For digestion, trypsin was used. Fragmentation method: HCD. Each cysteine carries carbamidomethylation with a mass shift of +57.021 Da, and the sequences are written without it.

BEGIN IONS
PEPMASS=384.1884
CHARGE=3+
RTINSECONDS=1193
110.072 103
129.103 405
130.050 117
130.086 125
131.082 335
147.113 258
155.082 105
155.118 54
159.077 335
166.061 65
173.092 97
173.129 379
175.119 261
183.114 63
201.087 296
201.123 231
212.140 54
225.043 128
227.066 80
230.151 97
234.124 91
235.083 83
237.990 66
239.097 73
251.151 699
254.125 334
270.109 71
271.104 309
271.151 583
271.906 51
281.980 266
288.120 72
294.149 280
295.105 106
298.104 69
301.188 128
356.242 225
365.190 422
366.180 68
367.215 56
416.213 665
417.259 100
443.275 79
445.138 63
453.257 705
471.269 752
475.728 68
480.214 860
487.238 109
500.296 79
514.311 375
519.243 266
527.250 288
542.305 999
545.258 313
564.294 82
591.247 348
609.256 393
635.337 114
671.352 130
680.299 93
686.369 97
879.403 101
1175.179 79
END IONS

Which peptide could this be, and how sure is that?
  NRISAEDAM[+15.9949]K, probability 99%

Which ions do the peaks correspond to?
[(542.305, "b5"), (480.214, "y4"), (471.269, "b4"), (453.257, "b4-H2O"), (416.213, "y4-CH4SO"), (271.151, "b2"), (365.190, "y3"), (129.103, "y1-H2O"), (609.256, "y5"), (173.129, "int(IS-CO)"), (514.311, "a5"), (591.247, "y5-H2O"), (131.082, "int(SA-CO)"), (159.077, "int(SA)"), (254.125, "b2-NH3"), (545.258, "y5-CH4SO"), (201.087, "int(AE)"), (294.149, "y2"), (147.113, "y1"), (201.123, "int(IS)"), (356.242, "a3"), (671.352, "b6"), (301.188, "y3-CH4SO"), (130.086, "y1-NH3"), (173.092, "int(AE-CO)"), (230.151, "y2-CH4SO"), (680.299, "y6"), (443.275, "a4"), (288.120, "int(SAE)"), (270.109, "int(SAE-H2O)"), (183.114, "int(IS-H2O)")]

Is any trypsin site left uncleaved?
The enzyme failed to cut after R2, giving a count of 1.

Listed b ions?
b2, b4, b5 and b6.

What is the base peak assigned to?
The peak at m/z 542.305 is assigned to b5, which represents the first 5 residues (NRISA), charge 1+.